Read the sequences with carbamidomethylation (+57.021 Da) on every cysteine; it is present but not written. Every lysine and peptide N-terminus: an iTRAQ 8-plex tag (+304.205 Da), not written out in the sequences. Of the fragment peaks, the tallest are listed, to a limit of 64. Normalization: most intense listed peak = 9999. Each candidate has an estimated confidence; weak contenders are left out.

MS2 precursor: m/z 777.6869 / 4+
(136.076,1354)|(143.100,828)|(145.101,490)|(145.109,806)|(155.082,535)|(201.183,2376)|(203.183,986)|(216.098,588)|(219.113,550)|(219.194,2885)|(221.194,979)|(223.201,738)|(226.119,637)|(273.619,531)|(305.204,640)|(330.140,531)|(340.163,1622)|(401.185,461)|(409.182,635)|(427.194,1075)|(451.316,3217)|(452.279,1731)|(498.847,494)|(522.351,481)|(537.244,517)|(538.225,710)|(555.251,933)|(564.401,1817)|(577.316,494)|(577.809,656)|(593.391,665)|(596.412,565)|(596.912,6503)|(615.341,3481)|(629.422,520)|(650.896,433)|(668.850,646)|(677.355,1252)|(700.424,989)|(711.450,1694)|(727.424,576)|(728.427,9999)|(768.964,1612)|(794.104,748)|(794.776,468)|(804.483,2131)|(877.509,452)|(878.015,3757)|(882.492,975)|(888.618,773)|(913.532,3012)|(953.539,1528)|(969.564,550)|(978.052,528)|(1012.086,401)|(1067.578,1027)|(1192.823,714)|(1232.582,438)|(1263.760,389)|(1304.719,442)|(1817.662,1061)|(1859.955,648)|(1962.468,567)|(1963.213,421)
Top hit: FYLPGANSQAFADNDPVKLK (almost certain, 99%)
PTMs: only the fixed ones | Theoretical neutral mass: 3106.7219 Da | Measured neutral mass: 3106.718 Da | Stretches of unproven order: P4-G5, S8-Q9, N14-D15, P16-V17
What each peak is: 451.316 = y1 | 564.401 = y2 | 498.847 = y3^2 | 1192.823 = y5 | 596.912 = y5^2 | 711.450 = y7^2 | 768.964 = y8^2 | 804.483 = y9^2 | 878.015 = y10^2 | 913.532 = y11^2 | 794.104 = y17^3 | 452.279 = b1 | 615.341 = b2 | 728.427 = b3 | 882.492 = b5 | 953.539 = b6 | 1067.578 = b7 | 1012.086 = y13-H2O^2 | 700.424 = a3 | 155.082 = int PG | 216.098 = int SQ | 219.113 = int AF | 226.119 = int PGA | 330.140 = int NSQ | 340.163 = int PGAN | 427.194 = int PGANS | 555.251 = int PGANSQ | 629.422 = int PVK | 136.076 = Y immonium

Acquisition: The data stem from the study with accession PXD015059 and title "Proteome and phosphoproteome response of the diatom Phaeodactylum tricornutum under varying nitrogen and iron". The sample originates from Phaeodactylum tricornutum. Conditions of this sample: material: cells; fraction: fraction 2. Source instrument: LTQ Orbitrap Velos.